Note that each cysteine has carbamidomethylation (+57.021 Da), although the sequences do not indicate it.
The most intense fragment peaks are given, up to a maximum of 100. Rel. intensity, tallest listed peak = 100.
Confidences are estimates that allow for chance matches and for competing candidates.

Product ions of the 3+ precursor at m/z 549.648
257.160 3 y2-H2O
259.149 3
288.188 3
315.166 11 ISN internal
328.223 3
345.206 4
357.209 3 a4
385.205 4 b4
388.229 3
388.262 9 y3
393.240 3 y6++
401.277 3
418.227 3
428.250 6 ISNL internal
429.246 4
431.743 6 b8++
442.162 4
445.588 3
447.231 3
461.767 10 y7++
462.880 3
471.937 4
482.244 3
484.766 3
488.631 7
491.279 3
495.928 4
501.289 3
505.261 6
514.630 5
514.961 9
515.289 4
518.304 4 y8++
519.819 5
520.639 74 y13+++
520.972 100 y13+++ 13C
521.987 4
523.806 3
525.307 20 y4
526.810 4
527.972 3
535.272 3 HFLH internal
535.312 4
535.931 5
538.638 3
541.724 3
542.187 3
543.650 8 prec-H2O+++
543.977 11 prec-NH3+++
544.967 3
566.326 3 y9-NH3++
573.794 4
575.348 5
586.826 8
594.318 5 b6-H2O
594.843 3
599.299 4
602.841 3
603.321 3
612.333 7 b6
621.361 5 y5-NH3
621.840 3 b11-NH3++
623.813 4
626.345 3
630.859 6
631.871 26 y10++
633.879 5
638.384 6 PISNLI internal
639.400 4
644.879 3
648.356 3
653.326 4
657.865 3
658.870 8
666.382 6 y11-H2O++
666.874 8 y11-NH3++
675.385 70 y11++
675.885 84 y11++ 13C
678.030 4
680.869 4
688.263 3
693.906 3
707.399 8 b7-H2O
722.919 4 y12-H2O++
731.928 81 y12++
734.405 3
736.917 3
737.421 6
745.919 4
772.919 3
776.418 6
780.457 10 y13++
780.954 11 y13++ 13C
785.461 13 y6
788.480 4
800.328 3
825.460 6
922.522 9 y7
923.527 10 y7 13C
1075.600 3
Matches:
1. SPISNLIHFLHLQK [0.99]
PTMs: none
Cleavages seen: 9 of 13
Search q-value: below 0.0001
Neutral mass: 1645.922 Da
Order taken from the database: N5-L6, F9-L10, L12-K14

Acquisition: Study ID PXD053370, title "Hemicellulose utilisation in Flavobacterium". Sample: Flavobacterium sp. F52. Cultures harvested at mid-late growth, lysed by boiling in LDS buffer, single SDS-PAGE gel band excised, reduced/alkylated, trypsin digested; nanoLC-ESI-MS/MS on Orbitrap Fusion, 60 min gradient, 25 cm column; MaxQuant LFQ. Recorded for this sample: strain: DSM2064 (UW101); material: whole cells; medium: minimal A medium with xyloglucan. Digestion of the proteins employed trypsin. The experiment used Orbitrap Fusion as its mass spectrometer.